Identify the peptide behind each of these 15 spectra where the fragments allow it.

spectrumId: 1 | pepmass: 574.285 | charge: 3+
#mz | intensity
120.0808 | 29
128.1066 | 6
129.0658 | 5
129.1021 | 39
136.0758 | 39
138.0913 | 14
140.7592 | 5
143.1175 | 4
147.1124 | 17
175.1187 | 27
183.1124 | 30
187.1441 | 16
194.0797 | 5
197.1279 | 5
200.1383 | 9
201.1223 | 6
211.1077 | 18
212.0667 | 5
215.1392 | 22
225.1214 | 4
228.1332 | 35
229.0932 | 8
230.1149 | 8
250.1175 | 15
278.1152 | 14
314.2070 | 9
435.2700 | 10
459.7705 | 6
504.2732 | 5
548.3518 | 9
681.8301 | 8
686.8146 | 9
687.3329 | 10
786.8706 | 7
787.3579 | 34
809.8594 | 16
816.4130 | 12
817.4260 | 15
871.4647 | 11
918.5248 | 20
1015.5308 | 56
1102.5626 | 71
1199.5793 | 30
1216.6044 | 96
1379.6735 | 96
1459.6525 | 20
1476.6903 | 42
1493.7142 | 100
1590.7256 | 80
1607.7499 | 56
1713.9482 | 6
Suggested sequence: LNNYNSGSH[+57.0215]EIFLR - 0.45; or LNNYNSGSHE[+57.0215]IFLR - 0.30
Labelled peaks, assuming the first: 175.1187: y1, 435.2700: y3, 548.3518: y4, 1015.5308: y8, 1102.5626: y9, 1216.6044: y10, 1379.6735: y11, 1493.7142: y12, 1607.7499: y13, 228.1332: b2, 1199.5793: y10-NH3, 681.8301: y11-NH3++, 1476.6903: y12-NH3, 1590.7256: y13-NH3, 211.1077: b2-NH3, 200.1383: a2, 229.0932: internal NN, 250.1175: internal NY-CO, 278.1152: internal NY, 120.0808: Imm-F, 136.0758: Imm-Y

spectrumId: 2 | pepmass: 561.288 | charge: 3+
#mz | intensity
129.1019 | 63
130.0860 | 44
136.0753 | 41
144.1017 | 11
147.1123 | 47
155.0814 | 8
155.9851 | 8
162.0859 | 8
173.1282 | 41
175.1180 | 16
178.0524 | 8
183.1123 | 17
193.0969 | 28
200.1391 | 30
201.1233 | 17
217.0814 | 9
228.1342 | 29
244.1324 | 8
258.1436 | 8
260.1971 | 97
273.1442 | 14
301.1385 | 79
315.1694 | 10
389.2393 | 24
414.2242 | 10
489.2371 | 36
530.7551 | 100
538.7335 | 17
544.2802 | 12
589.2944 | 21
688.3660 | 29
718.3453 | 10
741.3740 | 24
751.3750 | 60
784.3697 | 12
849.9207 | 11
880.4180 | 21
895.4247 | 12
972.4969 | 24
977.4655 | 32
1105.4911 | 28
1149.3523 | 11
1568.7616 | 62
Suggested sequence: LSSDLH[+57.0215]NAVVAQNEK - 0.40; or LSSD[+57.0215]LHNAVVAQNEK - 0.30
Labelled peaks, assuming the first: 147.1123: y1, 589.2944: y5, 688.3660: y6, 972.4969: y9, 741.3740: y13++, 1568.7616: y14, 201.1233: b2, 895.4247: b8, 129.1019: y1-H2O, 130.0860: y1-NH3, 258.1436: y2-H2O, 183.1123: b2-H2O, 977.4655: b9-NH3, 489.2371: b9-NH3++, 173.1282: a2

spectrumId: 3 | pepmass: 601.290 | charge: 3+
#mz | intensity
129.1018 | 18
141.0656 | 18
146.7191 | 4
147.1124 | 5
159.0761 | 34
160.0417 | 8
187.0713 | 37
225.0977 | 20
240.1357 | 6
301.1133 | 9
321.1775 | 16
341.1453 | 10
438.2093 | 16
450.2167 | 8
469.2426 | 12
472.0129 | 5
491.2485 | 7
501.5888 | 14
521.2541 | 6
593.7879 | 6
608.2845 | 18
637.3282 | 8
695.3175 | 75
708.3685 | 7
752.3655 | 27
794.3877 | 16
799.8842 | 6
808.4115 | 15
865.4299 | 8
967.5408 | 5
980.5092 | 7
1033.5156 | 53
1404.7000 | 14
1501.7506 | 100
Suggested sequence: GENPGE[+57.0215]KPAAVSSAESSK - 0.60; or GENPGEK[+57.0215]PAAVSSAESSK - 0.15
Labelled peaks, assuming the first: 147.1124: y1, 321.1775: y3, 450.2167: y4, 521.2541: y5, 608.2845: y6, 695.3175: y7, 794.3877: y8, 865.4299: y9, 1033.5156: y11, 1404.7000: y14, 1501.7506: y15, 808.4115: y16++, 187.0713: b2, 301.1133: b3, 129.1018: y1-H2O, 799.8842: y16-NH3++, 159.0761: a2, 240.1357: internal PAA, 341.1453: internal ENP, 469.2426: internal PGE[+57.0215]K, 637.3282: internal PGE[+57.0215]KPA

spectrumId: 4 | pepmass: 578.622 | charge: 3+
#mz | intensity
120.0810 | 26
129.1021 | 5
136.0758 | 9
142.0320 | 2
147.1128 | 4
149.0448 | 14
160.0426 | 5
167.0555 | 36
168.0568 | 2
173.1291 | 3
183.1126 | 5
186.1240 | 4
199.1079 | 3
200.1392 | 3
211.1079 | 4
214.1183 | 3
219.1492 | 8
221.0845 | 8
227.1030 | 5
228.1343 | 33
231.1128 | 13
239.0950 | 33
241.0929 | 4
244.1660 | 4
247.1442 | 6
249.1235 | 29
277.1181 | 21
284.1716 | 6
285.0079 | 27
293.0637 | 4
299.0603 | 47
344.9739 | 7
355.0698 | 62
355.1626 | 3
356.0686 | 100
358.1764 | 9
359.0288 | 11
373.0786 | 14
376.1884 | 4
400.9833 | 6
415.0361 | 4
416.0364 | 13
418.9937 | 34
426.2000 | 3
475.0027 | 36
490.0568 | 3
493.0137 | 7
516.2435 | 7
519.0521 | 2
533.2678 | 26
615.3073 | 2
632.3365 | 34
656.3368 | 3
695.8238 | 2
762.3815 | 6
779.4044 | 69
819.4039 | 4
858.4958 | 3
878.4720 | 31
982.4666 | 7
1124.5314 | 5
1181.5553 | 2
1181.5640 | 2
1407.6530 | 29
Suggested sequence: LNVPEAQYYTD[+57.0215]VHK - 0.35
Labelled peaks: 147.1128: y1, 284.1716: y2, 656.3368: y5, 819.4039: y6, 982.4666: y7, 1181.5553: y9, 1407.6530: y11, 228.1343: b2, 129.1021: y1-H2O, 695.8238: y11-NH3++, 211.1079: b2-NH3, 200.1392: a2, 136.0758: Imm-Y

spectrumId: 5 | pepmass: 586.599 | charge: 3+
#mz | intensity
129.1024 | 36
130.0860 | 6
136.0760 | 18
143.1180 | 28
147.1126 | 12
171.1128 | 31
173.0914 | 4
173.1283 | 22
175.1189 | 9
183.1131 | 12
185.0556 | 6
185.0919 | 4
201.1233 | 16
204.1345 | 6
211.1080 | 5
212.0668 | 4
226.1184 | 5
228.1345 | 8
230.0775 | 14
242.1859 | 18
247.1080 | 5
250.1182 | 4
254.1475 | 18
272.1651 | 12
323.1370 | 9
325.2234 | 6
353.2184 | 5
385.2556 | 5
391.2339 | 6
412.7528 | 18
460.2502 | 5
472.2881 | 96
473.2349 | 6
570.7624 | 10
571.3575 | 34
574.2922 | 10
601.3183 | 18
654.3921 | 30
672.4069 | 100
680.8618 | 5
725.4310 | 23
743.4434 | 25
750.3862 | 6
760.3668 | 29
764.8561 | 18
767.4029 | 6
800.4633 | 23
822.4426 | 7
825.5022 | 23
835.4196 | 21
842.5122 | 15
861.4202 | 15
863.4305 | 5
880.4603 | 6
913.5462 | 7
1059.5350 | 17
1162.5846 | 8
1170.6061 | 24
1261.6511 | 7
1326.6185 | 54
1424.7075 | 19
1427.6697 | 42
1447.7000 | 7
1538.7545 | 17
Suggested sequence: DNTTGVDH[+57.0215]TWNGVER - 0.40; or DNTTGVD[+57.0215]HTWNGVER - 0.30
Labelled peaks, assuming the first: 175.1189: y1, 460.2502: y4, 574.2922: y5, 760.3668: y6, 861.4202: y7, 1326.6185: y11, 1427.6697: y12, 764.8561: y13++, 230.0775: b2, 212.0668: b2-H2O

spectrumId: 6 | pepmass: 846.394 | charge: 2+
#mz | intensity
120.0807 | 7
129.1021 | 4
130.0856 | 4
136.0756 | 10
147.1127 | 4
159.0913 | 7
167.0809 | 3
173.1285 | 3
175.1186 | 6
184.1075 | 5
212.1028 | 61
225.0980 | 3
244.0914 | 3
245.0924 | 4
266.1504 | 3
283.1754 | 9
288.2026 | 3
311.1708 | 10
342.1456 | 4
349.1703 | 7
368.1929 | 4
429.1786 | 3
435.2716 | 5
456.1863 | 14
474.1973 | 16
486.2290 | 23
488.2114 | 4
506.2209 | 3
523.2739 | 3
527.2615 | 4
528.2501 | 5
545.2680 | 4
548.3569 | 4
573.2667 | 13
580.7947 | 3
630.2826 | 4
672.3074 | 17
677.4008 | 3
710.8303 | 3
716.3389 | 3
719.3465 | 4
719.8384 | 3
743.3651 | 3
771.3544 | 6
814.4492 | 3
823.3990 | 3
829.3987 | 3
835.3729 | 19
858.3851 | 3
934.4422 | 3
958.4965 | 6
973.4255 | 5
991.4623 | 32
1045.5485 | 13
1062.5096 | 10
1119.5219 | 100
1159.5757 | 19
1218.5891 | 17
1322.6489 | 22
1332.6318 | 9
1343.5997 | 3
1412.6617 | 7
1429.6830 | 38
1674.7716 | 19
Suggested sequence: [+27.9949]-FSPNVGAGVYWHSDK - 0.75; or FS[+27.9949]PNVGAGVYWHSDK - 0.15
Labelled peaks, assuming the first: 147.1127: y1, 349.1703: y3, 486.2290: y4, 672.3074: y5, 835.3729: y6, 934.4422: y7, 991.4623: y8, 1119.5219: y10, 1218.5891: y11, 1332.6318: y12, 1429.6830: y13, 474.1973: b4, 573.2667: b5, 630.2826: b6, 129.1021: y1-H2O, 130.0856: y1-NH3, 245.0924: b2-H2O, 342.1456: b3-H2O, 456.1863: b4-H2O, 545.2680: a5, 184.1075: internal PN-CO, 212.1028: internal PN, 225.0980: internal HS, 311.1708: internal PNV, 368.1929: internal PNVG, 120.0807: Imm-F, 136.0756: Imm-Y, 159.0913: Imm-W

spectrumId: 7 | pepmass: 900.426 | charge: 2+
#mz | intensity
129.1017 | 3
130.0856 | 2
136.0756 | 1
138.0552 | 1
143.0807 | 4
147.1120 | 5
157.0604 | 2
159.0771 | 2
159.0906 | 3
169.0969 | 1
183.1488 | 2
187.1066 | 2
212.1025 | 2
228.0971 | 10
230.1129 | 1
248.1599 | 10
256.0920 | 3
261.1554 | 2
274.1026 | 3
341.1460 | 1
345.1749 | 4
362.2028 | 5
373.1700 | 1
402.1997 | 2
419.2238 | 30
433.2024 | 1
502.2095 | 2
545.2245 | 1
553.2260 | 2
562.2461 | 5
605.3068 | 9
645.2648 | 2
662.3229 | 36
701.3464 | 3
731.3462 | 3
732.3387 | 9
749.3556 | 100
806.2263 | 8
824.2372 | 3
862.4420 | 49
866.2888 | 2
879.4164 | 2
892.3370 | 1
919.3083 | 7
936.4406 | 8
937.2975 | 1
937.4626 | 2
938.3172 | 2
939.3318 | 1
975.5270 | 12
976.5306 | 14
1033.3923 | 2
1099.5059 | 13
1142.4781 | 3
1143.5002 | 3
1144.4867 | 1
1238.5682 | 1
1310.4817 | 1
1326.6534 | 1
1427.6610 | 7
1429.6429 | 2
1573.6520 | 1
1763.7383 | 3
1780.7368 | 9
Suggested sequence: ASDVTNLYGFAVED[+57.0215]NK - 0.70
Labelled peaks: 147.1120: y1, 261.1554: y2, 433.2024: y3, 562.2461: y4, 732.3387: y6, 879.4164: y7, 936.4406: y8, 1099.5059: y9, 1427.6610: y12, 159.0771: b2, 274.1026: b3, 373.1700: b4, 701.3464: b7, 129.1017: y1-H2O, 130.0856: y1-NH3, 545.2245: y4-NH3, 256.0920: b3-H2O, 345.1749: a4, 136.0756: Imm-Y

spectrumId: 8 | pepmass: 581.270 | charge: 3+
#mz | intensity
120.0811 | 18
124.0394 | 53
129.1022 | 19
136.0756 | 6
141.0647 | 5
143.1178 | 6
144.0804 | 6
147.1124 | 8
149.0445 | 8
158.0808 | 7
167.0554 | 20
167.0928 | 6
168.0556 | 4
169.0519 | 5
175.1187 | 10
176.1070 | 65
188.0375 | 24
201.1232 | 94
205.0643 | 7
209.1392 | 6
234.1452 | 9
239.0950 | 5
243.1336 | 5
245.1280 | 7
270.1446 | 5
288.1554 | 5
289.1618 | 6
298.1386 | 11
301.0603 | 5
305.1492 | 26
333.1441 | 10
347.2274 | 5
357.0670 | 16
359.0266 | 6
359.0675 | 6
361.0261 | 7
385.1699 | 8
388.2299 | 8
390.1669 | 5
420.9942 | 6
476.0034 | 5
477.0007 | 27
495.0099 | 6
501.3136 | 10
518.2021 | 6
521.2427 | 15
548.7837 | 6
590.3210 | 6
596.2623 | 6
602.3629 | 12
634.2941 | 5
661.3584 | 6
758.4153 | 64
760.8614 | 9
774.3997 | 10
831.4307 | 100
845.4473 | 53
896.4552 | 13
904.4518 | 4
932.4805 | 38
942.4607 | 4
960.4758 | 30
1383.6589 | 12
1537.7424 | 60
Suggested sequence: GM[+15.9949]PGH[+57.0215]GVEWNEQISK - 0.20; or GM[+15.9949]PGHGVE[+57.0215]WNEQISK - 0.15; or GM[+15.9949]PGHGVEWNE[+57.0215]QISK - 0.05
Labelled peaks, assuming the first: 147.1124: y1, 234.1452: y2, 347.2274: y3, 904.4518: y7, 1383.6589: y11, 1537.7424: y13, 205.0643: b2, 129.1022: y1-H2O, 760.8614: y13-NH3++, 141.0647: b2-CH4SO

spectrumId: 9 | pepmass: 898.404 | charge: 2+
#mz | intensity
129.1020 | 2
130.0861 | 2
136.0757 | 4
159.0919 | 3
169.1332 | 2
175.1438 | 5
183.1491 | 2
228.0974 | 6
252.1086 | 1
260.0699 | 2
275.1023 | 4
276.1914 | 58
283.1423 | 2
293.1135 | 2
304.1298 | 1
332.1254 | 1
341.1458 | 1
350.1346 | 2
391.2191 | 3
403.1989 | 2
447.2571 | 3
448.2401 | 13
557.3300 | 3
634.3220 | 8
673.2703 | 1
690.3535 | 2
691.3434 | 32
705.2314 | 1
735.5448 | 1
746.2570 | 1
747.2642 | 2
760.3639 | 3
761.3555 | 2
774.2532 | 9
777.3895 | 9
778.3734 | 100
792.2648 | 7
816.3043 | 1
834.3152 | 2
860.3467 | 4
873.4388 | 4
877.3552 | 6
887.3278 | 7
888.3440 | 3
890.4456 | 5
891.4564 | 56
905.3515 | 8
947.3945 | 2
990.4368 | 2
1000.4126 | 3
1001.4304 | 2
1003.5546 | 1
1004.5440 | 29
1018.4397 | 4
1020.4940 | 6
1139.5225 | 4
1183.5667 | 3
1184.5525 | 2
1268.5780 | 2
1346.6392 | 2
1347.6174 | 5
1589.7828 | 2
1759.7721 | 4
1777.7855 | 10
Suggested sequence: not identified

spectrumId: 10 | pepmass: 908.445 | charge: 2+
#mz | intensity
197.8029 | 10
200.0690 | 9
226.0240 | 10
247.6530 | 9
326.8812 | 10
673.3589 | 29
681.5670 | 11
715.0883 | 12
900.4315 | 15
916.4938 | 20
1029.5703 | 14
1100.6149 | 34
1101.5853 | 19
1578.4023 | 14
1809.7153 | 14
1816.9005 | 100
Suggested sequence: GDQSDNVALKDND[+57.0215]VIR - 0.35
Labelled peaks: 673.3589: y5, 916.4938: y7, 1029.5703: y8, 1100.6149: y9

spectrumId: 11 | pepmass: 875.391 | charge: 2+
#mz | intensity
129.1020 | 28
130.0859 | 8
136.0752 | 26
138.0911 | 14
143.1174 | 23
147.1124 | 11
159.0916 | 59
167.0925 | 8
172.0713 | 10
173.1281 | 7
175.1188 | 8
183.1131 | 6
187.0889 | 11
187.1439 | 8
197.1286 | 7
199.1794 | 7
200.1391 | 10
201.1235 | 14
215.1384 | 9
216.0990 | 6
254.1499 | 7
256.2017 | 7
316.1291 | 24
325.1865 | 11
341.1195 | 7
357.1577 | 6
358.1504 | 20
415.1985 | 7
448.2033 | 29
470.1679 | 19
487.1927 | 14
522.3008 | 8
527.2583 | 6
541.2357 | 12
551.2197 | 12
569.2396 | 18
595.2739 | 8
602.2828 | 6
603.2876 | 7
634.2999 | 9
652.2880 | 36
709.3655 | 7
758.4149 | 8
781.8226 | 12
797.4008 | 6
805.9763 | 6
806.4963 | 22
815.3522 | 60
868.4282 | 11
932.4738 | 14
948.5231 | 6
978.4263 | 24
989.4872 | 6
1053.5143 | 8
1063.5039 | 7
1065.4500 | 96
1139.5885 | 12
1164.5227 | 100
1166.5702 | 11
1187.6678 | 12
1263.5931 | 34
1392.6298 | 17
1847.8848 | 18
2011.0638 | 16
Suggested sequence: GNWEVVSYYGFD[+57.0215]EK - 0.40; or GNWEVVSYYGFDE[+57.0215]K - 0.35
Labelled peaks, assuming the first: 147.1124: y1, 448.2033: y3, 595.2739: y4, 652.2880: y5, 815.3522: y6, 978.4263: y7, 1065.4500: y8, 1164.5227: y9, 1263.5931: y10, 1392.6298: y11, 172.0713: b2, 358.1504: b3, 487.1927: b4, 129.1020: y1-H2O, 130.0859: y1-NH3, 470.1679: b4-NH3, 569.2396: b5-NH3, 316.1291: internal WE, 415.1985: internal WEV, 136.0752: Imm-Y, 159.0916: Imm-W

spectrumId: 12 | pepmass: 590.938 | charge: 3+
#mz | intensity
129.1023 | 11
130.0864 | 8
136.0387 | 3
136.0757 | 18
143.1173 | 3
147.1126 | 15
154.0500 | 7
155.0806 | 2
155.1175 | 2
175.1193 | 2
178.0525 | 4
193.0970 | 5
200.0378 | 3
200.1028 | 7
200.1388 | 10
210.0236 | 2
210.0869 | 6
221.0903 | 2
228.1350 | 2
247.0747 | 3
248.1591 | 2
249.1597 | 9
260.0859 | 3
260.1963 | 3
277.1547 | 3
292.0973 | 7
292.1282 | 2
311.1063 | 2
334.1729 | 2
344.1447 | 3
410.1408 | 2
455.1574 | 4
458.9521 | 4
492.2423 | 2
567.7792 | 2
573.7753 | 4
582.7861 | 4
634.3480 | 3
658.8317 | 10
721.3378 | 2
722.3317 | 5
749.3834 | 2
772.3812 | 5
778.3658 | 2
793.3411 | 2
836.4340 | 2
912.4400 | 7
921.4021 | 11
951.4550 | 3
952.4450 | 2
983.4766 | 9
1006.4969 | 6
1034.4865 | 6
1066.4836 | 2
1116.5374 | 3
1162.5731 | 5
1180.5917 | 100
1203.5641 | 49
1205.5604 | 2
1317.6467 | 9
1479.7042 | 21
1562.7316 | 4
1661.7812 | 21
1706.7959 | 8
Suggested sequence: [+57.0215]-SM[+15.9949]YIGYAYDRETTK - 0.85
From protein: Type IX secretion system membrane protein PorP/SprF (Fjoh_3951, A5FCV6)
Labelled peaks: 147.1126: y1, 248.1591: y2, 634.3480: y5, 749.3834: y6, 912.4400: y7, 983.4766: y8, 492.2423: y8++, 573.7753: y9++, 1203.5641: y10, 658.8317: y11++, 1479.7042: y12, 292.0973: b2, 455.1574: b3, 129.1023: y1-H2O, 130.0864: y1-NH3, 292.1282: internal GYA, 334.1729: internal YIG, 136.0757: Imm-Y

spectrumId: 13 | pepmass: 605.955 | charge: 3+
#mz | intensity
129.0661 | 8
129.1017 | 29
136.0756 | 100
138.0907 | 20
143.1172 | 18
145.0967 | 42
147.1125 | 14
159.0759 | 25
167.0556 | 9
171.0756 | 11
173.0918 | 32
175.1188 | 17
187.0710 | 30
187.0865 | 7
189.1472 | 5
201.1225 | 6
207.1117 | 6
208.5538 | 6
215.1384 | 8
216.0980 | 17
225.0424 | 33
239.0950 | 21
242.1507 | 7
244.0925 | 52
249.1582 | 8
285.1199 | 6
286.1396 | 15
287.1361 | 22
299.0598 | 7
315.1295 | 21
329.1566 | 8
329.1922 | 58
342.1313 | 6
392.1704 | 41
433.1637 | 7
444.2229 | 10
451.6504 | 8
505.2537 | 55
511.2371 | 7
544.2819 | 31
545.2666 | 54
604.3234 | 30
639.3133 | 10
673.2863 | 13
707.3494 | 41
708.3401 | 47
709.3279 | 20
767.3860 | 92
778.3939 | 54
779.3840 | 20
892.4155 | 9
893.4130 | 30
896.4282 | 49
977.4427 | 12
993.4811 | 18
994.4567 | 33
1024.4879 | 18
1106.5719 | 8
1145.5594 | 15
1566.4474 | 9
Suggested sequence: TAYSTGGAITNAYTN[+0.9840]GPR - 0.40
Labelled peaks: 175.1188: y1, 329.1922: y3, 444.2229: y4, 545.2666: y5, 708.3401: y6, 893.4130: y8, 994.4567: y9, 173.0918: b2, 977.4427: y9-NH3, 145.0967: a2, 216.0980: internal TGG, 242.1507: internal GAI, 287.1361: internal TNA, 136.0756: Imm-Y

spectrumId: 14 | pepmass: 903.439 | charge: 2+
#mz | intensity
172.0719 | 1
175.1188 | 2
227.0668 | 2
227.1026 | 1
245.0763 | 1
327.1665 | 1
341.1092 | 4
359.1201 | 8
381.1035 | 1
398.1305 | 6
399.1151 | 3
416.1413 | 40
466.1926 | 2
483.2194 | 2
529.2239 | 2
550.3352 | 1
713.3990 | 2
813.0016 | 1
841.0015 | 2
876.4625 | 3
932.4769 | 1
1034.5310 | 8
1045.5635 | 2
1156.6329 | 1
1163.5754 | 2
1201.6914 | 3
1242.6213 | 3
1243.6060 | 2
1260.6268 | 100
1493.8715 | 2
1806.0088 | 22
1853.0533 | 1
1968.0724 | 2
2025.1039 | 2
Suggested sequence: no reliable match

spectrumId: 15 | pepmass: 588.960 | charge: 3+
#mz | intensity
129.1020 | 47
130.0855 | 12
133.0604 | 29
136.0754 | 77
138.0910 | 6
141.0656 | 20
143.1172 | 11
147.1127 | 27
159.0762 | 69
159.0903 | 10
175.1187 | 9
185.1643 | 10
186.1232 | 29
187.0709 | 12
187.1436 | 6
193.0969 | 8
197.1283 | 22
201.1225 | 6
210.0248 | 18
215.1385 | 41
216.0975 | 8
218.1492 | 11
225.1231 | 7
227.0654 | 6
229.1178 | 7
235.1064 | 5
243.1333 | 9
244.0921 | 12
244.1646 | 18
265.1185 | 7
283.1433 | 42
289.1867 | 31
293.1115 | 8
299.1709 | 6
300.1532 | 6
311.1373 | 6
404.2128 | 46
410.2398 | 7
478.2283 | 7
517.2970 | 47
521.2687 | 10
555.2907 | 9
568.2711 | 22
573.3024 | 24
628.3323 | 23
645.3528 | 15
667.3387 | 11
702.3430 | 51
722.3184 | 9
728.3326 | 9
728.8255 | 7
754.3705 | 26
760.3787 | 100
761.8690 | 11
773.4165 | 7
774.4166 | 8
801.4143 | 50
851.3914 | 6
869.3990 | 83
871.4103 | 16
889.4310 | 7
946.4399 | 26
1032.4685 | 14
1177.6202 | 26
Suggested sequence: ELGKYEVE[+57.0215]DQIDAAK - 0.70
Labelled peaks: 147.1127: y1, 218.1492: y2, 289.1867: y3, 404.2128: y4, 517.2970: y5, 645.3528: y6, 760.3787: y7, 946.4399: y8, 761.8690: y13++, 243.1333: b2, 300.1532: b3, 129.1020: y1-H2O, 130.0855: y1-NH3, 201.1225: y2-NH3, 628.3323: y6-NH3, 225.1231: b2-H2O, 410.2398: b4-H2O, 573.3024: b5-H2O, 702.3430: b6-H2O, 801.4143: b7-H2O, 215.1385: a2, 159.0762: internal DA-CO, 186.1232: internal GK, 187.0709: internal DA, 216.0975: internal DQ-CO, 229.1178: internal EV, 244.0921: internal DQ, 265.1185: internal YE-CO, 293.1115: internal YE, 478.2283: internal GKYE, 136.0754: Imm-Y

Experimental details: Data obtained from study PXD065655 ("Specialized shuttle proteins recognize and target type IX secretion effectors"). The sample comes from Flavobacterium johnsoniae. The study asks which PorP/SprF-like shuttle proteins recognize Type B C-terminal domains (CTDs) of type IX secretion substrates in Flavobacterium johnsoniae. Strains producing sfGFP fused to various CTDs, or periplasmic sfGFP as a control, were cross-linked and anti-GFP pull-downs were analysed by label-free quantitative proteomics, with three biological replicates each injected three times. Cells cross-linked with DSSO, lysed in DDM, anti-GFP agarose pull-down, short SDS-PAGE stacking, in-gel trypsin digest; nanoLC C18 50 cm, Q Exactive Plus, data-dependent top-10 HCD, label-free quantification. Cleavage enzyme: trypsin. The spectra were recorded on Q Exactive Plus. Multiply charged fragments may be listed at their singly charged m/z, since the data were charge-deconvoluted.